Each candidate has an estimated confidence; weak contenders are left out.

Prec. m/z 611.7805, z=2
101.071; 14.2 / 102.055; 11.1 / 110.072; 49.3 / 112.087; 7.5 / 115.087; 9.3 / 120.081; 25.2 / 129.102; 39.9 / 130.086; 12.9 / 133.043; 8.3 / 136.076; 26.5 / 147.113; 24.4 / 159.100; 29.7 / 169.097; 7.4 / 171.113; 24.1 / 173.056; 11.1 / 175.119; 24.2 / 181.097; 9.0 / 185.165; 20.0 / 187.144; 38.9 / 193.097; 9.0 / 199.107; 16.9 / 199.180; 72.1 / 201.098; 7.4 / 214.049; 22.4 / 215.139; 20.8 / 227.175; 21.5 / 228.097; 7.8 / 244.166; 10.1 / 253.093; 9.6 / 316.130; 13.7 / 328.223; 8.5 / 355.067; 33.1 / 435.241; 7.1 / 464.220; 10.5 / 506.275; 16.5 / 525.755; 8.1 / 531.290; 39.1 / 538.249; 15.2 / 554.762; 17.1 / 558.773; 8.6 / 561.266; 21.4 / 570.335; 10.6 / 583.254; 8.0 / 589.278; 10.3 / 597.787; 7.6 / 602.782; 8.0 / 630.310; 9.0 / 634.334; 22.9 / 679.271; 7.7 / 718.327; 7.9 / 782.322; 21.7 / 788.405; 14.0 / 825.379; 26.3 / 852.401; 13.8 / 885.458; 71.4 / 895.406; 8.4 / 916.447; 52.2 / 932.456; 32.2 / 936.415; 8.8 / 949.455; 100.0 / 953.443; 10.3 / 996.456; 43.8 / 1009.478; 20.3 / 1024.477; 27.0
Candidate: GDTPW(diox)QAM(ox)LR (0.90)
Elemental formula: C51H79N15O18S; Calculated monoisotopic mass: 1221.5448 Da; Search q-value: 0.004
What each peak is:
101.071; 14.2 = imm(Q) / 102.055; 11.1 = ? / 110.072; 49.3 = ? / 112.087; 7.5 = imm(R-NH3) / 115.087; 9.3 = ? / 120.081; 25.2 = ? / 129.102; 39.9 = ? / 130.086; 12.9 = ? / 133.043; 8.3 = ? / 136.076; 26.5 = ? / 147.113; 24.4 = ? / 159.100; 29.7 = ? / 169.097; 7.4 = ? / 171.113; 24.1 = ? / 173.056; 11.1 = b2 / 175.119; 24.2 = y1 / 181.097; 9.0 = ? / 185.165; 20.0 = ? / 187.144; 38.9 = ? / 193.097; 9.0 = ? / 199.107; 16.9 = ? / 199.180; 72.1 = ? / 201.098; 7.4 = ? / 214.049; 22.4 = ? / 215.139; 20.8 = ? / 227.175; 21.5 = ? / 228.097; 7.8 = ? / 244.166; 10.1 = ? / 253.093; 9.6 = ? / 316.130; 13.7 = ? / 328.223; 8.5 = ? / 355.067; 33.1 = ? / 435.241; 7.1 = y3 / 464.220; 10.5 = ? / 506.275; 16.5 = y4 / 525.755; 8.1 = y8^2 / 531.290; 39.1 = ? / 538.249; 15.2 = ? / 554.762; 17.1 = ? / 558.773; 8.6 = ? / 561.266; 21.4 = ? / 570.335; 10.6 = y5-CH4SO / 583.254; 8.0 = ? / 589.278; 10.3 = ? / 597.787; 7.6 = ? / 602.782; 8.0 = ? / 630.310; 9.0 = ? / 634.334; 22.9 = y5 / 679.271; 7.7 = ? / 718.327; 7.9 = ? / 782.322; 21.7 = ? / 788.405; 14.0 = y6-CH4SO / 825.379; 26.3 = ? / 852.401; 13.8 = y6 / 885.458; 71.4 = y7-CH4SO / 895.406; 8.4 = ? / 916.447; 52.2 = ? / 932.456; 32.2 = ? / 936.415; 8.8 = ? / 949.455; 100.0 = y7 / 953.443; 10.3 = ? / 996.456; 43.8 = ? / 1009.478; 20.3 = ? / 1024.477; 27.0 = ?

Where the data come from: Sample: Xenopus laevis. Stage NF60 calvaria cleaned with collagenase/trypsin and dried, chondroitinase-treated, then extracted sequentially with 4 M guanidine (E1) and 0.5 M EDTA (E2). SP3 cleanup and trypsin digestion, reversed-phase nanoLC on UltiMate 3000 with Q Exactive HF-X, HCD. Sample details: material: calvaria bone (frontoparietal); time: stage NF60 (metamorphic tadpole). The proteins underwent trypsin digestion. For these measurements the instrument was Q Exactive HF-X. Where isotope peaks gave a fragment's charge, it was converted to its singly charged m/z.